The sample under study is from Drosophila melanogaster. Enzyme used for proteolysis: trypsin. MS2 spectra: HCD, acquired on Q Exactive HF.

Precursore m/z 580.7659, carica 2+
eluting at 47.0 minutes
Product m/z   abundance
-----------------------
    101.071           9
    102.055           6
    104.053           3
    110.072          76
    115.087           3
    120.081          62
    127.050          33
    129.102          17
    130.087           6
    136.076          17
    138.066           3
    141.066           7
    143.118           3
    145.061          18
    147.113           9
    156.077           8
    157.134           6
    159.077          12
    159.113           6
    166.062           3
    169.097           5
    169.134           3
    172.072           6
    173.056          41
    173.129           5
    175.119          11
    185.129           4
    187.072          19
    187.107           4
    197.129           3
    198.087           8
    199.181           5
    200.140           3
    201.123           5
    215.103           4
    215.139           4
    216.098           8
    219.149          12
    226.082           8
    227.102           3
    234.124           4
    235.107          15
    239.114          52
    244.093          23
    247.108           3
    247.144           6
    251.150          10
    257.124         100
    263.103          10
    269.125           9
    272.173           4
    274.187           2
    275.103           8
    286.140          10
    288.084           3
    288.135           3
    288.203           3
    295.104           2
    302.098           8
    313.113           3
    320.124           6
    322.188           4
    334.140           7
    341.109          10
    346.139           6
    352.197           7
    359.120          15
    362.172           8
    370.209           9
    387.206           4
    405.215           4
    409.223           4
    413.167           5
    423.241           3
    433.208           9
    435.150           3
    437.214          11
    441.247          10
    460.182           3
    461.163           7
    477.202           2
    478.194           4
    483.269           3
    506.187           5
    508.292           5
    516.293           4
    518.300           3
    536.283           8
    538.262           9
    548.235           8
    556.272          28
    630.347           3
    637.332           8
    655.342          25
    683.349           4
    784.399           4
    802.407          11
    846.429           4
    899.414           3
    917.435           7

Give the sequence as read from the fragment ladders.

For the precursor at m/z 580.7659 in charge state 2+, the neutral mass is 1159.517 Da.

Series: y; read from: C-terminus; start: water plus a proton (19.018):
y2 257.124: +238.106 = possibly H + T
y3 370.209: +113.085 = L/I
y4 441.247: +71.038 = A
y5 556.272: +115.025 = D
y6 655.342: +99.070 = V
y7 802.407: +147.065 = F
y8 917.435: +115.028 = D
Beyond the last y ion, up to the whole peptide (MH+): 243.09 = possibly D + Q, or E + N, or G + W

The b-ion series, read from the N-terminus, with a start of 1.007 (one proton):
b2 173.056: +172.049 = possibly D + G
b3 244.093: +71.037 = A
b4 359.120: +115.027 = D
b5 506.187: +147.067 = F

That gives [gap 172.049]ADFVDAL[gap 238.106]; these steps do not settle the rest. I and L are not distinguished.

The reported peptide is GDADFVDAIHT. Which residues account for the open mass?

GD accounts for the 172.049 gap (calc. 172.048).
HT accounts for the 238.106 gap (calc. 238.107).
The peptide's calculated mass is 1159.515 Da.

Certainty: almost certain, 99%
Annotated peaks: y2 at 257.12; imm(H) at 110.07; imm(F) at 120.08; y2-H2O at 239.11; b2 at 173.06; y5 at 556.27; y6 at 655.34; b3 at 244.09; int DA at 187.07; a2 at 145.06; b4 at 359.12; int DF-CO at 235.11; int DA-CO at 159.08; int FV-CO at 219.15; y7 at 802.41; int DAIH at 437.21; int VDA at 286.14; y4 at 441.25; int IH at 251.15; b4-H2O at 341.11; int DF at 263.10; y5-H2O at 538.26; int ADFV at 433.21; y3 at 370.21; a3 at 216.10; b3-H2O at 226.08; int DAD at 302.10; int DFV at 362.17; y6-H2O at 637.33; y3-H2O at 352.20; int ADF at 334.14; y8 at 917.44; int AI-CO at 157.13; y1-H2O at 102.06; int FV at 247.14; b5 at 506.19; y7-H2O at 784.40; int AIH at 322.19; a5 at 478.19; int VD-CO at 187.11; int VD at 215.10; int AI at 185.13; y4-H2O at 423.24; int DFVD at 477.20